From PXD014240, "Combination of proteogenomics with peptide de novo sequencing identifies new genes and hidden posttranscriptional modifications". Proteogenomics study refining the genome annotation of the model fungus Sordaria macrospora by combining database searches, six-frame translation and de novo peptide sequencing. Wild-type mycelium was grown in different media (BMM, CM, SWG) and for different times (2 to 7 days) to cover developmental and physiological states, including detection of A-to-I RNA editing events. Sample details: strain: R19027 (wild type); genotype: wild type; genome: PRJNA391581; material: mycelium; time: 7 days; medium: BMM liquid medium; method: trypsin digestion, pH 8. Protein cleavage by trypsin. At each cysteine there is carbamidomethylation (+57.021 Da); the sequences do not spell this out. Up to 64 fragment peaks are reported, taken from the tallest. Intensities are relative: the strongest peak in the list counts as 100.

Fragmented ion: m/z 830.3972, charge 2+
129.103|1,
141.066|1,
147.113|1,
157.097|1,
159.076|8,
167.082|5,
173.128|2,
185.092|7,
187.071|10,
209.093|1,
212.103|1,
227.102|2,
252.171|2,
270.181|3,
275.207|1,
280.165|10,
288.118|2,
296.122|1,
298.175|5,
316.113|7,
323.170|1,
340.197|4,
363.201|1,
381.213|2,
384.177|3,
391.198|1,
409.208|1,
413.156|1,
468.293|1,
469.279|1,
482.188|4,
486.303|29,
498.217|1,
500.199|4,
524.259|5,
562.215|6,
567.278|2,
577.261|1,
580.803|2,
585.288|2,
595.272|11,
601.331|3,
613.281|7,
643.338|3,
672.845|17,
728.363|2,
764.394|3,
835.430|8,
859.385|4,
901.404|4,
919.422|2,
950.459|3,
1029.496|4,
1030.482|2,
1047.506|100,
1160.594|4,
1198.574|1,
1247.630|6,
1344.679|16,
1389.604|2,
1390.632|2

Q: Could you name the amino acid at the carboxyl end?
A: Lysine (K)

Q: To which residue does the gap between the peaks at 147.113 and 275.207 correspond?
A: The gap comes to 128.094. The residue that fits is lysine (K), residue mass 128.095.

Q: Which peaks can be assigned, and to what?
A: 147.113 y1, 275.207 y2, 486.303 y4, 601.331 y5, 764.394 y6, 835.430 y7, 950.459 y8, 1047.506 y9, 524.259 y9 2+, 1160.594 y10, 580.803 y10 2+, 1247.630 y11, 1344.679 y12, 672.845 y12 2+, 187.071 b2, 316.113 b3, 500.199 b5, 613.281 b6, 129.103 y1-H2O, 468.293 y4-H2O, 469.279 y4-NH3, 1029.496 y9-H2O, 1030.482 y9-NH3, 728.363 y13-H2O 2+, 482.188 b5-H2O, 595.272 b6-H2O, 159.076 a2, 288.118 a3, 585.288 a6, 157.097 PS-CO internal, 167.082 PS-H2O internal, 185.092 PS internal, 209.093 EP-H2O internal, 212.103 PN internal, 227.102 EP internal, 280.165 PSI-H2O internal, 298.175 PSI internal, 340.197 PNK internal, 562.215 PDAYD internal

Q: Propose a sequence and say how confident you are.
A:
* N[Deamidated]AEPSIPDAYDPNKK (0.98)